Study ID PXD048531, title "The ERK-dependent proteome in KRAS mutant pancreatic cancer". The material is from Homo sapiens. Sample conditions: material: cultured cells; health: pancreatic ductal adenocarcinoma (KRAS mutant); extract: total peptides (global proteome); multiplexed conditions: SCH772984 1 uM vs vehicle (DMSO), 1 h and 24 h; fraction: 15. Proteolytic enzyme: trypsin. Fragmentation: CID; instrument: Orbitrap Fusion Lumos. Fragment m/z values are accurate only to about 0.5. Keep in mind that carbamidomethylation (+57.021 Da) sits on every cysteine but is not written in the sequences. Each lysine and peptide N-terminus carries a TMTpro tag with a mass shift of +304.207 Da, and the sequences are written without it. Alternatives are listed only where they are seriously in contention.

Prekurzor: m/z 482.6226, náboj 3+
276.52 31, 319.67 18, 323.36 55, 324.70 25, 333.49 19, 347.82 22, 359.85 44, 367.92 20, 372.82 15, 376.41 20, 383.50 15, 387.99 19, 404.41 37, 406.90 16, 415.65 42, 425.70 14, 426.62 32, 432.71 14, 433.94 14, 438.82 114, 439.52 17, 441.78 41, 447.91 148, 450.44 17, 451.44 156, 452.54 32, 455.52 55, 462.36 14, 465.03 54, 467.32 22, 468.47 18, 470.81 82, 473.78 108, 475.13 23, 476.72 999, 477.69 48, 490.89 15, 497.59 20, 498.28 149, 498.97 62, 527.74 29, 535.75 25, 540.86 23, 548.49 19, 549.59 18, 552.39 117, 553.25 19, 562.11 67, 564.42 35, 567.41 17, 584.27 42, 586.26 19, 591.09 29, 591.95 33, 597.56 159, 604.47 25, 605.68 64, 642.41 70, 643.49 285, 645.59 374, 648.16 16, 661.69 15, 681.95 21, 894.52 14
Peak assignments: 476.72: prec-H2O^3; 451.44: y1; 498.28: b6^2 or y6^2; 447.91: b5^2; 552.39: y2; 438.82: b5-H2O^2; 452.54: y1 M+1; 553.25: y2 M+1
Candidate: M(ox)IESLTK 70%; alternatively M(ox)DITLTK 5%
Different peptides fit this precursor.
Measured neutral mass: 1444.846 Da